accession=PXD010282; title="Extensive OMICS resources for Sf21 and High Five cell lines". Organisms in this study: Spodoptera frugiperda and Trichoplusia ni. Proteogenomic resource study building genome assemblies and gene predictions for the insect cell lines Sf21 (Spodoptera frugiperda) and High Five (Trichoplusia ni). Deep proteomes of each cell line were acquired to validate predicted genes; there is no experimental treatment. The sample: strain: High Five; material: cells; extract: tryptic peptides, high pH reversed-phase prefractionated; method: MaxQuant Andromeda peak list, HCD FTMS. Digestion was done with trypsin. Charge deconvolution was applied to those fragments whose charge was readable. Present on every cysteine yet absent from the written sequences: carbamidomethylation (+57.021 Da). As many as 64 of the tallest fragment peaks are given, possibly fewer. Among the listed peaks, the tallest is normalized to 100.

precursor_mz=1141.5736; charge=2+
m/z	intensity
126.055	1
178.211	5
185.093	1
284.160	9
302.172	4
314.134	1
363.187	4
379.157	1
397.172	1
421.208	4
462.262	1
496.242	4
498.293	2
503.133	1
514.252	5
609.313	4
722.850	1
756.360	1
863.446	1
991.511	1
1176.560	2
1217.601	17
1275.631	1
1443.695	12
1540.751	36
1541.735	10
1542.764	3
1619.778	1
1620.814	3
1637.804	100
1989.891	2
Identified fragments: 185.093: b2-H2O | 284.160: b3-H2O | 302.172: b3 | 363.187: y3 | 421.208: internal EPPP | 462.262: y4 | 498.293: b5-H2O | 609.313: y12 2+ | 863.446: y9 | 991.511: y10 | 1217.601: y12 | 1443.695: y14 | 1540.751: y15 | 1619.778: y16-H2O | 1637.804: y16
Best match: TTVITEPPPEPEQGTSGVVSEK
Confidence: fairly confident, 90%
Next best: -
Modified residues: none | Elemental formula: C98H160N24O38 | Calculated mass: 2281.1325 Da | Precursor error: +0.0 ppm | Bonds covered: 9 of 21 | Order not fixed by the main ion series: T1-V3, I4-E6, P9-E10, P11-E12, G14-V18, S20-K22